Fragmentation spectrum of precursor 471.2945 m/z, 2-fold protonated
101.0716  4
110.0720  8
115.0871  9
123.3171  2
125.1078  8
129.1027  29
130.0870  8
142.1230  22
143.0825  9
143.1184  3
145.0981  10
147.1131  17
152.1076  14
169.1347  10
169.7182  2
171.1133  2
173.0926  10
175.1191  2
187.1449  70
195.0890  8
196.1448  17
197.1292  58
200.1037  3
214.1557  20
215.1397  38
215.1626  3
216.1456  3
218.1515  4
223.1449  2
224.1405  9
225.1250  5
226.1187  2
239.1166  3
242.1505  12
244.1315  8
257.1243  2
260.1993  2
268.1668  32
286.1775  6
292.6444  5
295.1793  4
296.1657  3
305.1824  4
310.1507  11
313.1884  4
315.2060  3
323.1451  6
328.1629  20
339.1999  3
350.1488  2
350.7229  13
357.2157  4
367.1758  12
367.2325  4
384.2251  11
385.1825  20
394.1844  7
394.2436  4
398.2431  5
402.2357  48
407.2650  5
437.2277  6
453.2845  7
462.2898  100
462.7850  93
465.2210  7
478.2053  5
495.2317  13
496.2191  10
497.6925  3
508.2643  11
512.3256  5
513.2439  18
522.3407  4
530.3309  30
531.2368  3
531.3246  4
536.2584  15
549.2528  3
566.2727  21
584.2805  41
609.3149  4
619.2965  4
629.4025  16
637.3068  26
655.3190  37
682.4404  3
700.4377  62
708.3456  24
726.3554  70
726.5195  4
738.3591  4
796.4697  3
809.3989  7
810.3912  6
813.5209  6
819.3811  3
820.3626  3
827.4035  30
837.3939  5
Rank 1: QLAVKPSAK - 0.99
Mods: none; Calculated mass: 940.5706 Da; Error: +4.1 ppm; Share of listed intensity explained: 38%; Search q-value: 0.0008; Neutral mass: 940.574 Da; Specificity: one end was not made by the enzyme
Annotation:
101.0716,a1
129.1027,y1-H2O
130.0870,y1-NH3
147.1131,y1
214.1557,a2
218.1515,y2
224.1405,b2-H2O
225.1250,b2-NH3
242.1505,b2
295.1793,b3-H2O
296.1657,b3-NH3
305.1824,y3
313.1884,b3
315.2060,y6++
350.7229,y7++
384.2251,y4-H2O
394.2436,b4-H2O
398.2431,b8++
402.2357,y4
407.2650,y8++
462.2898,p-H2O++
462.7850,p-NH3++
512.3256,y5-H2O
522.3407,b5-H2O
530.3309,y5
629.4025,y6
700.4377,y7
813.5209,y8

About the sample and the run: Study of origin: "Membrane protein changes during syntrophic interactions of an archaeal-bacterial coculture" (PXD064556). Organisms in this study: Nitratidesulfovibrio vulgaris str. Hildenborough and Methanococcus maripaludis S2. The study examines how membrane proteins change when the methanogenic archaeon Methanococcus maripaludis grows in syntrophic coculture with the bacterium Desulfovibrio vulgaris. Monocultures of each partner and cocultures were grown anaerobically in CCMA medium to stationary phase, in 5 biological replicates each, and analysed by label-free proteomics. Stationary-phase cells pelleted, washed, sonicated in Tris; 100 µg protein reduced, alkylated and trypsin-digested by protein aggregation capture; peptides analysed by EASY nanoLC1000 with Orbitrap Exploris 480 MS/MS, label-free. Sample details: material: whole cells; medium: CCMA medium, anaerobic, 37 °C; time: stationary phase. The enzyme used for digestion was trypsin. The spectra come from Orbitrap Exploris 480, and fragmentation was by HCD.